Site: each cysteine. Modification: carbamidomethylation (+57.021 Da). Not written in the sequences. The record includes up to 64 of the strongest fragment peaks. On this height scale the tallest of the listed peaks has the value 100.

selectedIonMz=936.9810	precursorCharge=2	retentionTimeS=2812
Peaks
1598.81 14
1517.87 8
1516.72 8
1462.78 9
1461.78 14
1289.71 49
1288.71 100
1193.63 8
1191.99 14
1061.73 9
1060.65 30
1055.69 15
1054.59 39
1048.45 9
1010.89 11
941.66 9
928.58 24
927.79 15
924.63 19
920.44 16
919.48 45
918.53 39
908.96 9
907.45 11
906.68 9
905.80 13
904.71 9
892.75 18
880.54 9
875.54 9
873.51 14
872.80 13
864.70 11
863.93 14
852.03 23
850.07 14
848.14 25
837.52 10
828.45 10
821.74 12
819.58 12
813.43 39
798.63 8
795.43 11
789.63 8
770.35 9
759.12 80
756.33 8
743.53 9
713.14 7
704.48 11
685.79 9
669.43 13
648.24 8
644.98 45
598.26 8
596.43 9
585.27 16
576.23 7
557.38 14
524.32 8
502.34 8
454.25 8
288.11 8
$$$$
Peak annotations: y6 at 598.26; y7 at 669.43; y8 at 756.33; y9 at 813.43; y11 at 1054.59; y12^2+ at 596.43; y13 at 1288.71; y13^2+ at 644.98; y15 at 1516.72; y15^2+ at 759.12; y16^2+ at 852.03; y17^2+ at 880.54; b4 at 454.25; b5 at 585.27; b9 at 1060.65; b14 at 1461.78; b15 at 1598.81; b16^2+ at 828.45; b17^2+ at 863.93; y9-H2O at 795.43; a5 at 557.38; y11 isotope at 1055.69; b9 isotope at 1061.73; y13 isotope at 1289.71; b14 isotope at 1462.78; y15 isotope at 1517.87
Interpretation: IGWPMPHLQGSASVHGAK
Assignment confidence: 99%
PTMs: none
Molecular formula: C84H129N25O22S
Monoisotopic mass: 1871.9465 Da
Explained intensity: 55%
Bonds covered: 15 of 17
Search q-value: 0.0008
Order taken from the database: L8-Q9, S13-V14

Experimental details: The sample was sourced from Cutibacterium granulosum DSM 20700. Proteolysis: trypsin. The peptide ions were fragmented by CID; the mass spectrometer was Orbitrap Fusion Lumos. Fragment masses are of low resolution, good to about 0.5 m/z.